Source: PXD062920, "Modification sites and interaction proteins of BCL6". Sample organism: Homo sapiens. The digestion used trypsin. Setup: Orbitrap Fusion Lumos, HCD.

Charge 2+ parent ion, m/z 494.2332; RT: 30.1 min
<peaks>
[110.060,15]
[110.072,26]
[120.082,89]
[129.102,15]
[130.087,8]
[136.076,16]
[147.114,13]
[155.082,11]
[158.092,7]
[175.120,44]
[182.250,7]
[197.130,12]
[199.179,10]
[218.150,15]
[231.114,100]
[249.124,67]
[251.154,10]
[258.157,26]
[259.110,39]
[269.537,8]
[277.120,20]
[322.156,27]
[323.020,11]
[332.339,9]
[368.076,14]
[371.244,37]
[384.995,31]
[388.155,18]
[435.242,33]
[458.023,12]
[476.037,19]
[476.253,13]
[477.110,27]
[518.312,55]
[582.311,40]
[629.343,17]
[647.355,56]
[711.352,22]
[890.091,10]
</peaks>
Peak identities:
- 175.120: y1 +R
- 322.156: y2 +M[Oxidation]
- 435.242: y3 +L
- 582.311: y4 +F
- 711.352: y5 +E
- 277.120: b2 +EF
- 158.092: y1-NH3
- 258.157: y2-CH4SO
- 371.244: y3-CH4SO
- 518.312: y4-CH4SO
- 647.355: y5-CH4SO
- 259.110: b2-H2O
- 388.155: b3-H2O
- 249.124: a2
- 120.082: imm. F
Putative IDs: {"EFEFLM[Oxidation]R": 0.99}
Modified residues: oxidation on M6; Error: -1.3 ppm; Intensity explained: 58%; Bond coverage: 5 of 6; Protein: Forkhead box protein K1 (FOXK1, P85037); Taxon: Homo sapiens; Measured neutral mass: 986.452 Da